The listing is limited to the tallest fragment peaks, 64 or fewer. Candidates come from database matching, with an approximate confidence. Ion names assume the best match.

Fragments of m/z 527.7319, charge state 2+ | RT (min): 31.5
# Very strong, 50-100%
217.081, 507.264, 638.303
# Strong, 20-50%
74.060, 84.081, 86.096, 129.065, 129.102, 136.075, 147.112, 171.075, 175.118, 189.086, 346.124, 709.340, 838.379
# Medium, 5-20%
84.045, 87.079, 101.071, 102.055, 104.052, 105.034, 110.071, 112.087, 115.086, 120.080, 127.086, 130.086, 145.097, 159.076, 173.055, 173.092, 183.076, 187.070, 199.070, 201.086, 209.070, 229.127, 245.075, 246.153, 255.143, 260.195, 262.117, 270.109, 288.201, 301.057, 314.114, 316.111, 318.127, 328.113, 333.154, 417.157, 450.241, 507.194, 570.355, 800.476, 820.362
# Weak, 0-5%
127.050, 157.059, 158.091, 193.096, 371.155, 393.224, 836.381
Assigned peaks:
- y1 +R, 175.118
- y2 +A, 246.153
- y3 +F, 393.224
- y4 +G, 450.241
- y5 +G, 507.264
- y6 +M, 638.303
- y7 +A, 709.340
- y8 +E, 838.379
- b2 +TD, 217.081
- b3 +E, 346.124
- b4 +A, 417.157
- y1-NH3, 158.091
- y2-NH3, 229.127
- y8-H2O, 820.362
- b2-H2O, 199.070
- b3-H2O, 328.113
- a1, 74.060
- a2, 189.086
- a3, 318.127
- int. EA-CO, 173.092
- int. EA-H2O, 183.076
- int. EA, 201.086
- int. DE, 245.075
- int. GGF, 262.117
- int. DEA, 316.111
- int. GGFA, 333.154
- immonium E-H2O, 84.045
- immonium E, 102.055
- immonium M, 104.052
- immonium R-NH3, 112.087
- immonium F, 120.080
Sequences that fit:
1) TDEAMGGFAR: 99%
Mods: none; Elemental formula: C43H67N13O16S; Calculated mass: 1053.4549 Da; Precursor error: -5.4 ppm; Explained intensity: 63%; Precursor neutral mass: 1053.449 Da; Order not fixed by the main ion series: T1-D2

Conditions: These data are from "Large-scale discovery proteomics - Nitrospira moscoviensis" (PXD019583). Sample origin: Nitrospira moscoviensis. Conditions of this sample: run type: fraction series; strain: M-1; genome: NZ_CP011801.1; material: cells; medium: NOB mineral salts medium with nitrite; setting: membrane bioreactor, steady state; extract: soluble protein fraction, high pH reversed-phase fractionated; fraction: high pH fraction 2. The digestion used trypsin. Analysis was carried out on Q Exactive.